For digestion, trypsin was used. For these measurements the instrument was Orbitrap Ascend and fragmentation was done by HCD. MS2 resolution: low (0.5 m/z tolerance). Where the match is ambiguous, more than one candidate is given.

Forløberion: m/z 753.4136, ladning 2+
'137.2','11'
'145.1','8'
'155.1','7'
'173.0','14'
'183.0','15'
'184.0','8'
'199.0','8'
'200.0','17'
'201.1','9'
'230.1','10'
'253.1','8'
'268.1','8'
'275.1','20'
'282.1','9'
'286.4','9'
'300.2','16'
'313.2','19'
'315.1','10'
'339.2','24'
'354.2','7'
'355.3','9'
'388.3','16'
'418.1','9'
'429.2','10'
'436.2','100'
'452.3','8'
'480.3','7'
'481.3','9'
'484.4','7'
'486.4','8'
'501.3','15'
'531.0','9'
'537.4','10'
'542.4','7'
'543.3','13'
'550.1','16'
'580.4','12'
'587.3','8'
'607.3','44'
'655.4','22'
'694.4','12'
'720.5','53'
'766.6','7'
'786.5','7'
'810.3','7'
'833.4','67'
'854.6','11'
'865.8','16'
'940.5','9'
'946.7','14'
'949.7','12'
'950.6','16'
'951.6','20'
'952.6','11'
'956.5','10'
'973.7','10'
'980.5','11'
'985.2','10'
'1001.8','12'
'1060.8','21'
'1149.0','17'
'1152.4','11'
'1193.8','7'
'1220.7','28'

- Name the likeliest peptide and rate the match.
  TAIC(+57.02)NLILGNPPSK(+8.01)
How sure: 99%
Not ruled out: none

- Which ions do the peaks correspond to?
  137.2: y1-H2O, 145.1: a2, 173.0: b2, 268.1: b3-H2O, 286.4: b3, 339.2: y3, 418.1: a4 or y4-H2O, 436.2: y4, 531.0: y10++, 542.4: b5-H2O, 543.3: b5-NH3, 550.1: y5, 607.3: y6, 655.4: b6-H2O, 720.5: y7, 786.5: b7, 833.4: y8, 946.7: y9, 956.5: b9, 1060.8: y10, 1220.7: y11

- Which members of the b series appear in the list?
  b2, b3, b7 and b9.